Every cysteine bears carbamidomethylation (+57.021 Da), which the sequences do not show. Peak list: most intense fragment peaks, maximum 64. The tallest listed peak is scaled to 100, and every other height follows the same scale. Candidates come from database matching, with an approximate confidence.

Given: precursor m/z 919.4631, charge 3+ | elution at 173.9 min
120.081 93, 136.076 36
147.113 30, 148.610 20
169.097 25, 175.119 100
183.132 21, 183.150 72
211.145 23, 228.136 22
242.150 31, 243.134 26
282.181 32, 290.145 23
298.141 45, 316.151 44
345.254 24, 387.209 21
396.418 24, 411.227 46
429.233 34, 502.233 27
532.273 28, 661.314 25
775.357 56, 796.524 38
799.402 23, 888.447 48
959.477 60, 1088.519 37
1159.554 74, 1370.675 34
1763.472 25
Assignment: LDSLLEQPAFADSPIAEALNEELDR [high]
Modified residues: none
Elemental formula: C120H190N30O44
Calculated monoisotopic mass: 2755.3552 Da
Precursor error: +4.4 ppm
Cleavages seen: 11 of 24
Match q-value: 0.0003
Species: Proteus mirabilis
Stretches of unproven order: L1-S3, L5-I15, E22-L23
Peak assignments:
120.081,imm(F)
169.097,PA internal
175.119,y1
183.150,PI-CO internal
211.145,PI internal
243.134,LE internal
282.181,PIA internal
290.145,y2
298.141,b3-H2O
316.151,b3
411.227,b4-H2O
429.233,b4
532.273,y4
661.314,y5
775.357,y6
888.447,y7
959.477,y8
1088.519,y9
1159.554,y10

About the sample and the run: Organisms in this study: Candida albicans and Proteus mirabilis HI4320. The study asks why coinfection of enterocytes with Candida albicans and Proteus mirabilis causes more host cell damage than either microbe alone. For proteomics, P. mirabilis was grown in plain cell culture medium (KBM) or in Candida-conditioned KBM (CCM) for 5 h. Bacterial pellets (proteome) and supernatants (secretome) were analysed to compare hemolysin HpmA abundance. The sample: strain: HI4320; medium: KBM cell culture medium; treatment: none (unconditioned medium); time: 5 h. Proteins were subjected to digestion with trypsin. Source instrument: Q Exactive HF.